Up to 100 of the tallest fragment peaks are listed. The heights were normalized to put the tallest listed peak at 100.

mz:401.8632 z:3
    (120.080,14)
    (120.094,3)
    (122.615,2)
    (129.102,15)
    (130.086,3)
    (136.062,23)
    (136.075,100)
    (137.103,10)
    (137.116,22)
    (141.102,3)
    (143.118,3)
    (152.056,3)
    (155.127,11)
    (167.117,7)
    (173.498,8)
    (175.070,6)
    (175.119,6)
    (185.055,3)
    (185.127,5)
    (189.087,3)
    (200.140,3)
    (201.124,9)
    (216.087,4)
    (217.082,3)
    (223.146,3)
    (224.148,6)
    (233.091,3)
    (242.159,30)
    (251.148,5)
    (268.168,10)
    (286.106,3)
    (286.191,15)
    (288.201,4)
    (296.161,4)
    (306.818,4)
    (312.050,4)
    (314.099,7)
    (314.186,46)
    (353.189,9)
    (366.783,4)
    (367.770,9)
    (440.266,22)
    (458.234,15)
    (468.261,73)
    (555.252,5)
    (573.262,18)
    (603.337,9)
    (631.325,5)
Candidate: R[Label:13C(6)15N(4)]FPGYDSESK[Label:13C(6)15N(2)] (prob. 0.99)
PTMs: a heavy SILAC label on R1 and a heavy SILAC label on K10
Elemental formula: C40[13C]12H76N8[15N]6O18
Calculated monoisotopic mass: 1202.5687 Da
Share of listed intensity explained: 70%
Source protein: Large ribosomal subunit protein uL18 (RPL5, P46777)
Residues: 179-188
Assignments: 155.127 [y1], 242.159 [y2], 458.234 [y4], 573.262 [y5], 314.186 [b2], 468.261 [b4], 631.325 [b5], 137.116 [y1-H2O], 224.148 [y2-H2O], 353.189 [y3-H2O], 555.252 [y5-H2O], 286.191 [a2], 440.266 [a4], 603.337 [a5], 189.087 [internal SE-CO], 217.082 [internal SE], 120.080 [immonium F], 136.075 [immonium Y]

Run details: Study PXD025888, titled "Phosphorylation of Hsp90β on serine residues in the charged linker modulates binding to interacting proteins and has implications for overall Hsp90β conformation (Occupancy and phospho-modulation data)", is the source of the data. Species: Homo sapiens. The data come from Orbitrap Fusion.